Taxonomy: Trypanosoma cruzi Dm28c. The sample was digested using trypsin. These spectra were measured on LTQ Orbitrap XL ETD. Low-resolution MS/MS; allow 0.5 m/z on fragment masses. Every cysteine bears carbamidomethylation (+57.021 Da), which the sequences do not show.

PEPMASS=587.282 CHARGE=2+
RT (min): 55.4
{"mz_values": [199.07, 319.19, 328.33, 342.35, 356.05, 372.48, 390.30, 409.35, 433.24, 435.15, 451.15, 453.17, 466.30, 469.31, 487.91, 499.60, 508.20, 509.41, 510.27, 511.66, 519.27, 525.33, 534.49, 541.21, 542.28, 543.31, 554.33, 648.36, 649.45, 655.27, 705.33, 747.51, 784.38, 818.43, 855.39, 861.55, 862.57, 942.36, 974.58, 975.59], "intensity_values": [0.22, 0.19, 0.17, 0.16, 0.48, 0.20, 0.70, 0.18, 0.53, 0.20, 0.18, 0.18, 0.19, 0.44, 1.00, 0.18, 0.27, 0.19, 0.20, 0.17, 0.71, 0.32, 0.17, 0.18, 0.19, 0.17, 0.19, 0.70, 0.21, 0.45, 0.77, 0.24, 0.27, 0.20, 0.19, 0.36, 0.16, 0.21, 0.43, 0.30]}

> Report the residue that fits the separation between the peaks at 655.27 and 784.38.
The gap comes to 129.11. The residue that fits is glutamate (E), residue mass 129.04.

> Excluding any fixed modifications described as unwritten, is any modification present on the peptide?
Yes, this peptide carries cyclisation to pyroglutamate on the N-terminus.

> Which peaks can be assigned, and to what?
* 319.19 = y3 +SGR
* 390.30 = y4 +A
* 519.27 = y5 +E
* 705.33 = y7 +DA
* 818.43 = y8 +L
* 466.30 = y9^2+ +I
* 356.05 = b3 +(-17.03)-QMI
* 469.31 = b4 +L
* 655.27 = b6 +DA
* 784.38 = b7 +E
* 855.39 = b8 +A
* 942.36 = b9 +S
* 328.33 = a3

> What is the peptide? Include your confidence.
(-17.03)-QMILDAEASGR (99%)

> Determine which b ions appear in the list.
b3, b4, b6, b7, b8 and b9.